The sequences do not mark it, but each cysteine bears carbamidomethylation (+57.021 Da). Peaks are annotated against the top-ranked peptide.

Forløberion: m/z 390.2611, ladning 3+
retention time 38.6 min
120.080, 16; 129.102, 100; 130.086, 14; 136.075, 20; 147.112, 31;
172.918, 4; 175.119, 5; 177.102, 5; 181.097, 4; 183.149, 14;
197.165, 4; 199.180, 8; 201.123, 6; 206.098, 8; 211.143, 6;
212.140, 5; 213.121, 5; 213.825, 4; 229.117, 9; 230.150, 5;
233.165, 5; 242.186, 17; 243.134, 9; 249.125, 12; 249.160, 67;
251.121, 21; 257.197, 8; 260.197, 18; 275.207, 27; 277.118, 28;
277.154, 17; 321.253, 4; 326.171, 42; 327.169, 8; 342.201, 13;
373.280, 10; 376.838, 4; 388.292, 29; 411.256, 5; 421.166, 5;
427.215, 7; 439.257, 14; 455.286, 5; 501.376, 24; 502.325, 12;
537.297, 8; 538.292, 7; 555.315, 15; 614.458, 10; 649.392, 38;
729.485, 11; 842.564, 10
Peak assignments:
| m/z | ion |
|---|---|
| 129.102 | y1-H2O |
| 326.171 | PLD internal |
| 147.112 | y1 |
| 388.292 | y3 |
| 275.207 | y2 |
| 501.376 | y4 |
| 555.315 | b5 |
| 130.086 | y1-NH3 |
| 439.257 | PLDI internal |
| 342.201 | LDI internal |
| 729.485 | y6 |
| 842.564 | y7 |
| 614.458 | y5 |
| 257.197 | y2-H2O |
| 537.297 | b5-H2O |
| 538.292 | b5-NH3 |
| 427.215 | TPLD internal |
| 212.140 | b2-H2O |
| 213.121 | b2-NH3 |
| 455.286 | LDIL internal |
| 230.150 | b2 |
Possible sequences:
1. KTPLDILLKK | very high
Molecular formula: C55H101N13O14
Error: +2.0 ppm
Share of listed intensity explained: 50%
Bond coverage: 8 of 9
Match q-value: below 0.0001
Protein: Pentafunctional AROM polypeptide (ARO1, P08566)
Position in protein: 350-359
Order taken from the database: K1-T2

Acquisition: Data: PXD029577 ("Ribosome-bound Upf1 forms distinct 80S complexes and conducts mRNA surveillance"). The sample material stems from Saccharomyces cerevisiae. For digestion, trypsin was used.